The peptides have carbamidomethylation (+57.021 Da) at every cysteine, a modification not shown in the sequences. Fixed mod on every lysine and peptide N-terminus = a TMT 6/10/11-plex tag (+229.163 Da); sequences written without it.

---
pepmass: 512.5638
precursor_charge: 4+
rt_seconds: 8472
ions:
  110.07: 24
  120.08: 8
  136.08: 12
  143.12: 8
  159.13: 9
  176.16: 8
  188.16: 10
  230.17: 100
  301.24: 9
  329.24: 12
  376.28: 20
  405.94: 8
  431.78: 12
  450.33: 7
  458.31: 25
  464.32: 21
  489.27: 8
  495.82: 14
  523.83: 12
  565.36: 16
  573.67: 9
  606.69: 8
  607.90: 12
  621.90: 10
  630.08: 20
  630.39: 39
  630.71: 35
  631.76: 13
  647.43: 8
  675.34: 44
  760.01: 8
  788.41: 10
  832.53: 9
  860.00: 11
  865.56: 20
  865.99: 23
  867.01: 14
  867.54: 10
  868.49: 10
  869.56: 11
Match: VCADLIRGAKEK [99%]
Calculated mass: 2046.2228 Da | Precursor mass error: +1.6 ppm | Cleavages seen: 6 of 11 | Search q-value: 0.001 | Source protein: Small ribosomal subunit protein uS10 (Rps20, P60867) | Species: Mus musculus | Residues whose order the peaks leave open: A3-D4, I6-R7, G8-E11
Fragment annotation: intact tag = 230.17; b(4)+ = 675.34; y(8)+++ = 458.31; y(1)+ = 376.28; y(6)-NH3++ = 565.36; y(5)++ = 495.82; b(1)+ = 329.24; y(11)++ = 860.00; y(7)-NH3++ = 621.90; b(5)+ = 788.41; a(1)+ = 301.24; y(11)+++ = 573.67; b(2)+ = 489.27

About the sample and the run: The sample under study is from Mus musculus. Sample details: strain: C3H/10T1/2; material: cell lysate; extract: 4xS1m aptamer RNA pulldown, RNase A eluate. Protease: trypsin. For these measurements the instrument was LTQ Orbitrap Elite and fragmentation was done by HCD.